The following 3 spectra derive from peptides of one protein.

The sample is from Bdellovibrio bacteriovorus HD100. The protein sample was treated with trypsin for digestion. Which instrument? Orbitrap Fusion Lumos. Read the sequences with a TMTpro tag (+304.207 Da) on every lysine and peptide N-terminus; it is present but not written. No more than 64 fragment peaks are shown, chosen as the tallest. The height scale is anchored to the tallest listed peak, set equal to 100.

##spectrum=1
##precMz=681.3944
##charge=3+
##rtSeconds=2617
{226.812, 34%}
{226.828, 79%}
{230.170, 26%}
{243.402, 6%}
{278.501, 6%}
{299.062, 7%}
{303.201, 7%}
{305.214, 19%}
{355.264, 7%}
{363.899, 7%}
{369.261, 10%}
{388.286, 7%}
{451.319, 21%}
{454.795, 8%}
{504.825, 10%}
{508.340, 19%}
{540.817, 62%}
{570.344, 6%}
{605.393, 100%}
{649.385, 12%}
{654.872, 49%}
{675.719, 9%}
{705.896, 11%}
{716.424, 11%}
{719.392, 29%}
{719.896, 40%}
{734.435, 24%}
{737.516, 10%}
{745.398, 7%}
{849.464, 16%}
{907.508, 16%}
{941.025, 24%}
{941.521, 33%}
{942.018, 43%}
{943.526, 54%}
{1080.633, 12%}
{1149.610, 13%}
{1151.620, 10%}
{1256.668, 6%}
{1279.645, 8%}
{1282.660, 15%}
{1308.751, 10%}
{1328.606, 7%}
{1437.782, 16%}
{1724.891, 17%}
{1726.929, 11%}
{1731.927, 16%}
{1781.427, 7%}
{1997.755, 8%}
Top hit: KNGGDIDEPGK
Certainty: firm
Other possibilities: none found
Identified fragments:
| m/z | ion |
|---|---|
| 303.201 | y3++ |
| 305.214 | whole tag |
| 369.261 | b1++ |
| 451.319 | y1 |
| 454.795 | b3++ |
| 508.340 | y2 |
| 540.817 | b5++ |
| 605.393 | y3 |
| 654.872 | b7++ |
| 675.719 | prec-NH3+++ |
| 716.424 | y4-H2O |
| 719.392 | b8++ |
| 719.896 | b8++ iso1 |
| 734.435 | y4 |
| 737.516 | b1 |
| 849.464 | y5 |
| 1080.633 | b5 |
| 1437.782 | b8 |

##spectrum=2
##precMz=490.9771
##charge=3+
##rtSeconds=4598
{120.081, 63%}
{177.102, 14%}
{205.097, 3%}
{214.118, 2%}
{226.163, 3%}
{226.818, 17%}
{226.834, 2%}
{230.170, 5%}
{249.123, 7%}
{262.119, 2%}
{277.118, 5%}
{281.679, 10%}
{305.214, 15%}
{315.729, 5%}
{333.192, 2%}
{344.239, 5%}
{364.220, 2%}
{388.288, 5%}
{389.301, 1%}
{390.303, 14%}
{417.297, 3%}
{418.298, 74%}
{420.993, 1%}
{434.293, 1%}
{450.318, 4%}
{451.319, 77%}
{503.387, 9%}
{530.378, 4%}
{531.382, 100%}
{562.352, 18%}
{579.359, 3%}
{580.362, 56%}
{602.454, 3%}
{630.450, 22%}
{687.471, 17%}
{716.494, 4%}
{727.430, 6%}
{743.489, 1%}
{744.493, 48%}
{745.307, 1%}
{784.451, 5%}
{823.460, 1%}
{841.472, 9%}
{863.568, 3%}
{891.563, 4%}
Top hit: LIVGGFEK
Certainty: firm
Other possibilities: none found
Identified fragments:
| m/z | ion |
|---|---|
| 120.081 | imm. F |
| 177.102 | internal GF-CO |
| 205.097 | internal GF |
| 214.118 | internal VGG |
| 226.163 | y1++ |
| 249.123 | internal FE-CO |
| 262.119 | internal GGF |
| 277.118 | internal FE |
| 281.679 | y2-H2O++ |
| 305.214 | whole tag |
| 364.220 | y3++ |
| 390.303 | a1 |
| 418.298 | b1 |
| 434.293 | y1-NH3 |
| 451.319 | y1 |
| 503.387 | a2 |
| 531.382 | b2 |
| 562.352 | y2-H2O |
| 580.362 | y2 |
| 602.454 | a3 |
| 630.450 | b3 |
| 687.471 | b4 |
| 716.494 | a5 |
| 727.430 | y3 |
| 744.493 | b5 |
| 784.451 | y4 |
| 823.460 | y5-H2O |
| 841.472 | y5 |
| 863.568 | a6 |
| 891.563 | b6 |

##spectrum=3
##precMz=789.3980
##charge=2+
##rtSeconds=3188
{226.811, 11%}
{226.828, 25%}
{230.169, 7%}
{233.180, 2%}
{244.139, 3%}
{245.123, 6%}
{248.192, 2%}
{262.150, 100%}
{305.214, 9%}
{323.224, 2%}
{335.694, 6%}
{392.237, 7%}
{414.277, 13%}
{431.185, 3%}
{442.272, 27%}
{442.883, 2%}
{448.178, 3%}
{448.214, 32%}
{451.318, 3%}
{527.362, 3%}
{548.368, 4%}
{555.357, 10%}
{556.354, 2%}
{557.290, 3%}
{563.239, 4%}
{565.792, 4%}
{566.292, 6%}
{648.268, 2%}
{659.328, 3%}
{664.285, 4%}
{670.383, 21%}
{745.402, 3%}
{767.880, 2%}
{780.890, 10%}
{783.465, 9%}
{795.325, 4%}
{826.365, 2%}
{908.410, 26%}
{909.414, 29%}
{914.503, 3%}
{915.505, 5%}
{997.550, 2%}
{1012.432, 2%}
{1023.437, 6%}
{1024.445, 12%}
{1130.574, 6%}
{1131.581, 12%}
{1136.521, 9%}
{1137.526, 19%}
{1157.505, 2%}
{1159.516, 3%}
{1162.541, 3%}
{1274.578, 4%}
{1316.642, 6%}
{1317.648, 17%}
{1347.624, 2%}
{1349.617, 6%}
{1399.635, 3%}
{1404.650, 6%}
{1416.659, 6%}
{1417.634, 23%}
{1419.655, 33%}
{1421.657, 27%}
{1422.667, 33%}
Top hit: HLDLMTDADSR
Certainty: firm
Other possibilities: none found
Identified fragments:
| m/z | ion |
|---|---|
| 244.139 | y2-H2O |
| 245.123 | y2-NH3 |
| 262.150 | y2 |
| 305.214 | whole tag |
| 414.277 | a1 |
| 431.185 | y4-NH3 |
| 442.272 | b1 |
| 448.214 | y4 |
| 527.362 | a2 |
| 555.357 | b2 |
| 563.239 | y5 |
| 565.792 | b7++ |
| 664.285 | y6 |
| 670.383 | b3 |
| 780.890 | prec-NH3++ |
| 783.465 | b4 |
| 795.325 | y7 |
| 908.410 | y8 |
| 909.414 | y8 iso1 |
| 914.503 | b5 |
| 997.550 | b6-H2O |
| 1023.437 | y9 |
| 1130.574 | b7 |
| 1136.521 | y10 |
| 1316.642 | b9 |

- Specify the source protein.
  Lysine--tRNA ligase (lysS, Q6MKP9).

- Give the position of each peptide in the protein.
  HLDLMTDADSR (173-183), LIVGGFEK (249-256), KNGGDIDEPGK (357-367).

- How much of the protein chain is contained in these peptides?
  Residues covered: 30; residues in the protein: 504; coverage: 6%.